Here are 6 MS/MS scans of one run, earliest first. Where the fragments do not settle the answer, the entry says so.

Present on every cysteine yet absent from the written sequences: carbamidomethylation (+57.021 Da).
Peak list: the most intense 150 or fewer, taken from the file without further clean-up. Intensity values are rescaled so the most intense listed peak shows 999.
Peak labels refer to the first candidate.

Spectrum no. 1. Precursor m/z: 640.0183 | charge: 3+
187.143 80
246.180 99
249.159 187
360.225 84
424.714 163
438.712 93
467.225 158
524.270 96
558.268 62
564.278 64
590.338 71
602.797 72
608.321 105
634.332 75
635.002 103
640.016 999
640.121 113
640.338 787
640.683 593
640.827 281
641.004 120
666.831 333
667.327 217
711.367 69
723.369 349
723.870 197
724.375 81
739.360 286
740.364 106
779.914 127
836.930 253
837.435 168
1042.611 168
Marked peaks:
- prec(3+), 640.016
- b12(2+), 723.369
- b11(2+), 666.831
- b5, 739.360
- b14(2+), 836.930
- b11(2+) 13C, 667.327
- b12(2+) 13C, 723.870
- b14(2+) 13C, 837.435
- y10, 1042.611
- b7(2+), 467.225
- b13(2+), 779.914
- b5 13C, 740.364
- y2, 246.180
- b6(2+), 438.712
- y3, 360.225
- b12(2+) 13C2, 724.375
- prec-NH3(3+), 634.332
- b10(2+), 602.797
- y11(2+), 590.338
- a5, 711.367
- b9-H2O(2+), 558.268
Candidates:
* LRNW(+31.99)HHGLSAQILNVK, fairly confident
Calculated mass: 1917.0333 Da
Precursor error: -0.1 ppm
Bond coverage: 8 of 15
Stretches of unproven order: L1-H5, L8-A10, V15-K16

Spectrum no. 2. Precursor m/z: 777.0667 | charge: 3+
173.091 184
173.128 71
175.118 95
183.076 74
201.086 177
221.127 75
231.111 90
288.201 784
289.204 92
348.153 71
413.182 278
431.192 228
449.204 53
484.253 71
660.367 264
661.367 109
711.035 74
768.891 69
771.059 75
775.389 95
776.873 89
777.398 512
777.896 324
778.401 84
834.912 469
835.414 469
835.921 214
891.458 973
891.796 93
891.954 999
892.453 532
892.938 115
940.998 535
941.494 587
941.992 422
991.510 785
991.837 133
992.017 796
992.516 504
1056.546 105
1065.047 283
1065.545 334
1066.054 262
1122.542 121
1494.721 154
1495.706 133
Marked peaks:
- y15(2+) 13C, 891.954
- y15(2+), 891.458
- y17(2+) 13C, 992.017
- y17(2+), 991.510
- y2, 288.201
- y16(2+) 13C, 941.494
- y16(2+), 940.998
- y15(2+) 13C2, 892.453
- y17(2+) 13C2, 992.516
- y14(2+), 834.912
- y14(2+) 13C, 835.414
- y16(2+) 13C2, 941.992
- y18(2+) 13C, 1065.545
- y18(2+), 1065.047
- y5, 660.367
- y18(2+) 13C2, 1066.054
- b4-H2O, 431.192
- y14(2+) 13C2, 835.921
- a2, 173.091
- b2, 201.086
- y5 13C, 661.367
- y18-NH3(2+), 1056.546
- y1, 175.118
- y6, 775.389
- y2 13C, 289.204
- prec-H2O(3+), 771.059
- b2-H2O, 183.076
- b3, 348.153
- b14-H2O(2+), 768.891
- b4, 449.204
Candidates:
* EAFTVIDQNRD(-18.01)GIIDKEDLR, doubtful
* EAFTVID(-18.01)QNRDGIIDKEDLR, doubtful
The peaks do not settle the modification site.

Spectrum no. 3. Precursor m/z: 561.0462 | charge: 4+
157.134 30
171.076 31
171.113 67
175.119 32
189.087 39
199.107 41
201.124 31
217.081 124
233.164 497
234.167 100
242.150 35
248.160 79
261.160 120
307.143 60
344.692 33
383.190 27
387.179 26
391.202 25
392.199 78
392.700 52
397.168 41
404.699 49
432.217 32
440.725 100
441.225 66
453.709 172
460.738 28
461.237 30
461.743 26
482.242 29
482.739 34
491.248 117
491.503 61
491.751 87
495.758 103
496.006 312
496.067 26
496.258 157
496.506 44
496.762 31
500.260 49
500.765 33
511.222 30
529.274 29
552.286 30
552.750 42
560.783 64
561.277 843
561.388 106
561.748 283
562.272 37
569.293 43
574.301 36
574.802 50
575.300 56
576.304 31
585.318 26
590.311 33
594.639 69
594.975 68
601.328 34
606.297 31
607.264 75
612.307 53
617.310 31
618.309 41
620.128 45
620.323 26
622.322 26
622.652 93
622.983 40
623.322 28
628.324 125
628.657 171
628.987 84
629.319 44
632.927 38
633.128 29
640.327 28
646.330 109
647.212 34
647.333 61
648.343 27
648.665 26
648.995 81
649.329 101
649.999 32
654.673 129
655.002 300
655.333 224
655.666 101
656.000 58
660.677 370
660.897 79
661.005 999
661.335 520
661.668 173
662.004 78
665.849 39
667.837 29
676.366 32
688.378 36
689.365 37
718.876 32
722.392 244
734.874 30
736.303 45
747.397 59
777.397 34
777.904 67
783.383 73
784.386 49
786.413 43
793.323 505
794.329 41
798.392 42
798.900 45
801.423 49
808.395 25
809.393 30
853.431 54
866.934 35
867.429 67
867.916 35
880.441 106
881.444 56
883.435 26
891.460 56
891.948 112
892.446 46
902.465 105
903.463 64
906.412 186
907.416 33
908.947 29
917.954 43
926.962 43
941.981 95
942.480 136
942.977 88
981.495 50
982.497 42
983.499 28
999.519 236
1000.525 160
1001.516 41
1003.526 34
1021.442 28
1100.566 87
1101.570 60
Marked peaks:
- y17(3+) 13C, 661.005
- y17(3+) 13C2, 661.335
- a2, 233.164
- y17(3+), 660.677
- y17(4+) 13C, 496.006
- y17(3+) 13C3, 661.668
- y16(3+) 13C, 628.657
- y17(4+) 13C2, 496.258
- y16(2+) 13C, 942.480
- y16(3+), 628.324
- b2, 261.160
- y8(2+), 491.248
- y5, 646.330
- y7, 880.441
- y17(4+), 495.758
- a2 13C, 234.167
- y7(2+), 440.725
- y16(2+), 941.981
- y16(2+) 13C2, 942.977
- y8(2+) 13C, 491.751
- y16(3+) 13C2, 628.987
- y2, 248.160
- y6(2+), 392.199
- y6, 783.383
- y15(3+), 594.639
- y15(3+) 13C, 594.975
- y7(2+) 13C, 441.225
- y5 13C, 647.333
- prec(3+), 747.397
- y15(2+), 891.460
- y7 13C, 881.444
- y6(2+) 13C, 392.700
- y8, 981.495
- y6 13C, 784.386
- y16(3+) 13C3, 629.319
- y17(4+) 13C3, 496.506
- y8 13C, 982.497
- int PTGYRL, 688.378
- y8-NH3(2+), 482.739
- y7-NH3(2+), 432.217
- y8 13C2, 983.499
- y6-H2O(2+), 383.190
Candidates:
* FLPTGYRLPVDTPHFNHTK at M+1, fairly confident
Calculated mass: 2239.1538 Da
Bond coverage: 8 of 18
Stretches of unproven order: F1-L2, G5-D11, F15-H17, T18-K19

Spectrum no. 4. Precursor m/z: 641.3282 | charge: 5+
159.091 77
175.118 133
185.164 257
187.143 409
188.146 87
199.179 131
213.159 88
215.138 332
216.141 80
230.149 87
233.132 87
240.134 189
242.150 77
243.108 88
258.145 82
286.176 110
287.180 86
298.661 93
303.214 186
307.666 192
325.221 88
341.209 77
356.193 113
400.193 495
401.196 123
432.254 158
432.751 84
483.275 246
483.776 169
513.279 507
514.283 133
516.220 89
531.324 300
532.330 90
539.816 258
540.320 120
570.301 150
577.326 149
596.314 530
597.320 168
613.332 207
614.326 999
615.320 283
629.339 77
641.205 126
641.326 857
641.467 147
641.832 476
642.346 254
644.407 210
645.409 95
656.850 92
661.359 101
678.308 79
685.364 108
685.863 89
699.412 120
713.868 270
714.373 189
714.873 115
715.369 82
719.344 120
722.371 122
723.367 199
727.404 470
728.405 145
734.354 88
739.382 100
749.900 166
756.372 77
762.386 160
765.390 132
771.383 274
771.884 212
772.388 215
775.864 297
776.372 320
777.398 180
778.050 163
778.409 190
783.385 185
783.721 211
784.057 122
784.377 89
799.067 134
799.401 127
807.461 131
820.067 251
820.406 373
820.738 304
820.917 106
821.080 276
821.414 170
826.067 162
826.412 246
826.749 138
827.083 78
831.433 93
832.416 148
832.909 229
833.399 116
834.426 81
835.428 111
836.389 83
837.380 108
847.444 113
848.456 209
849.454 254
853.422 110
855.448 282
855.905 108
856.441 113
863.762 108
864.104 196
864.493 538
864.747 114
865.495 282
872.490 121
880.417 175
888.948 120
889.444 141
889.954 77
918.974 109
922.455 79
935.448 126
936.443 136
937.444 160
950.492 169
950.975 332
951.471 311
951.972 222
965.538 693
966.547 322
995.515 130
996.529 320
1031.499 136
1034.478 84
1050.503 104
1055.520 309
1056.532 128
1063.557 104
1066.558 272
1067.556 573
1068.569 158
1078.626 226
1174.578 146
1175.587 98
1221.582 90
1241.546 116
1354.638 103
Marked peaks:
- b5, 614.326
- prec(5+), 641.326
- y8, 965.538
- y7, 864.493
- b5-H2O, 596.314
- b4, 513.279
- b3, 400.193
- b6, 727.404
- int IT-CO, 187.143
- int IT, 215.138
- y17(2+), 950.975
- y8 13C, 966.547
- y17(2+) 13C, 951.471
- b8-H2O, 1055.520
- y4, 531.324
- y7 13C, 865.495
- y14(2+), 771.383
- y13(2+), 713.868
- y9(2+), 539.816
- int IV-CO, 185.164
- y8(2+), 483.275
- y9, 1078.626
- y17(2+) 13C2, 951.972
- y14(2+) 13C2, 772.388
- y14(2+) 13C, 771.884
- y20(3+) 13C, 783.721
- y5, 644.407
- y10(2+), 613.332
- y22(3+) 13C, 864.104
- b5(2+), 307.666
- int EK-H2O, 240.134
- y13(2+) 13C, 714.373
- y2, 303.214
- y20(3+), 783.385
- y8(2+) 13C, 483.776
- b5-H2O 13C, 597.320
- b12(2+), 749.900
- y21(3+), 826.067
- b16-NH3(2+), 937.444
- y14-H2O(2+), 762.386
- y3, 432.254
- b9, 1174.578
- b6 13C, 728.405
- b14(2+) 13C, 889.444
- y1, 175.118
- b4 13C, 514.283
- y6, 807.461
- b8-H2O 13C, 1056.532
- b3 13C, 401.196
- y20(3+) 13C2, 784.057
- b14(2+), 888.948
- a6, 699.412
- y9(2+) 13C, 540.320
- y13(2+) 13C2, 714.873
- y17-CH4SO(2+), 918.974
- y22(3+), 863.762
- y12(2+), 685.364
- y14-CH4SO(2+), 739.382
- b9 13C, 1175.587
- y5 13C, 645.409
- b13(2+), 831.433
- b5-H2O(2+), 298.661
- y11(2+), 656.850
- y4 13C, 532.330
- y12(2+) 13C, 685.863
- int KPV, 325.221
- int IV, 213.159
- int TK, 230.149
- int IT-CO 13C, 188.146
- int EK, 258.145
- y13(2+) 13C3, 715.369
- int IT 13C, 216.141
- b14(2+) 13C2, 889.954
- int LQ, 242.150
- Imm-W, 159.091
Candidates:
* RNEITLQW(+31.99)TKPVYDGGSM(+15.99)ITGYIVEKR, fairly confident
Calculated mass: 3201.6128 Da
Precursor error: -2.6 ppm
Bond coverage: 22 of 26
Stretches of unproven order: R1-E3, W8-T9, P11-V12

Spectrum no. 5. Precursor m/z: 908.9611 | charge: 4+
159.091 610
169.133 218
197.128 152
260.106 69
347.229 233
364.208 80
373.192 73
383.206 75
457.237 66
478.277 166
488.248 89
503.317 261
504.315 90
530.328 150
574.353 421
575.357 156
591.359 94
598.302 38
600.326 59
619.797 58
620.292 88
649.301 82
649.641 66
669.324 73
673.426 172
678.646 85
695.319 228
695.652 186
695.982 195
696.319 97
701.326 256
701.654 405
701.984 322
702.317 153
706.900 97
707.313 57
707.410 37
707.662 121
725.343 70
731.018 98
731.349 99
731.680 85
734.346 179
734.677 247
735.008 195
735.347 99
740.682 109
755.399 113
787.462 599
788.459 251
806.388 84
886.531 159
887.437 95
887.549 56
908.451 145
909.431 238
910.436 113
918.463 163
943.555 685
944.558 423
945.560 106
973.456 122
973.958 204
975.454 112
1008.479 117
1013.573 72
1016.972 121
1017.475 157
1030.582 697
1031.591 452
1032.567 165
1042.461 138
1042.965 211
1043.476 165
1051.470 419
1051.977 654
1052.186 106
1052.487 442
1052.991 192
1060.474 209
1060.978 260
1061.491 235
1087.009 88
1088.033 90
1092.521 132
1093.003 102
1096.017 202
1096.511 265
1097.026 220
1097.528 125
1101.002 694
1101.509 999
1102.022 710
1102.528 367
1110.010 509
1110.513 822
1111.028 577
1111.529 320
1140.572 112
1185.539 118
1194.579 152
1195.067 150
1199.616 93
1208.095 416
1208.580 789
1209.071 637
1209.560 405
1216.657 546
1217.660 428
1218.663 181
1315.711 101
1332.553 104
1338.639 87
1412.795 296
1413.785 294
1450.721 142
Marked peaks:
- y11, 1030.582
- y10, 943.555
- Imm-W, 159.091
- y8, 787.462
- b21(2+), 1111.028
- y12, 1216.657
- y11 13C, 1031.591
- y12 13C, 1217.660
- y10 13C, 944.558
- y6, 574.353
- y24(2+), 1208.095
- b21(2+) 13C, 1111.529
- y14, 1412.795
- y5, 503.317
- y8 13C, 788.459
- y3, 347.229
- y12 13C2, 1218.663
- y7, 673.426
- b5, 478.277
- y9, 886.531
- y6 13C, 575.357
- y10 13C2, 945.560
- y13, 1315.711
- y14(2+), 706.900
- b6, 591.359
- y24-NH3(2+), 1199.616
- b9(2+), 488.248
- b23(3+), 806.388
- int PVW, 383.206
- y11-NH3, 1013.573
- y12-NH3(2+), 600.326
Candidates:
* LGVHALSCHGWVLGEHGDSSVPVWSGVNVAGVSLK with a sodium ion in place of a proton (+21.982 Da) (unlocalised), tentative

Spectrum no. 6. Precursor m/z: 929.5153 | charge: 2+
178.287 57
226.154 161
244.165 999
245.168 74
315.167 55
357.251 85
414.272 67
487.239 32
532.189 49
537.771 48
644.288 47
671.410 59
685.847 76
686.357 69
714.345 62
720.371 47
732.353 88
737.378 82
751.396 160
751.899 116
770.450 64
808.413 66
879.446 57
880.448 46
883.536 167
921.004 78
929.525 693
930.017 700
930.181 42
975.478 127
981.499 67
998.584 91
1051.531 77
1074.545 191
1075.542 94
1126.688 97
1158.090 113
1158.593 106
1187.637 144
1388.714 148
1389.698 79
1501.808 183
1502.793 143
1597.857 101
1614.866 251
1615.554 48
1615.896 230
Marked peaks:
- y2, 244.165
- prec(2+), 929.525
- b16, 1614.866
- b11, 1074.545
- b15, 1501.808
- y2-H2O, 226.154
- b15(2+), 751.396
- b14, 1388.714
- b12, 1187.637
- b10, 975.478
- b15(2+) 13C, 751.899
- b16-NH3, 1597.857
- y10, 1126.688
- b11 13C, 1075.542
- y9, 998.584
- b8, 732.353
- y3, 357.251
- prec-NH3(2+), 921.004
- b14-H2O(2+), 685.847
- y2 13C, 245.168
- b8-H2O, 714.345
- y6, 671.410
- int LSN, 315.167
- b11(2+), 537.771
Candidates:
* ASASSTNLKDVLSNLIPK, fairly confident
Calculated mass: 1857.0207 Da
Precursor error: -2.5 ppm
Bond coverage: 8 of 17
Stretches of unproven order: A1-L8, S13-N14, P17-K18

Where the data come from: Species of origin: Mus musculus. The study asks whether the muscle-specific E3 ubiquitin ligase MuRF1 is required for muscle wasting caused by pancreatic cancer. Wild-type and MuRF1 knockout mice received orthotopic KPC pancreatic tumor cells or saline (sham), and tibialis anterior muscles were collected over tumor progression. This dataset covers the ubiquitinome, measured on pooled muscle samples per group. Conditions of this sample: material: tibialis anterior muscle (pooled); extract: diGly (K-ε-GG) ubiquitin remnant peptide enrichment. The sample was digested using trypsin. Instrument: Orbitrap Fusion Lumos; fragmentation: HCD.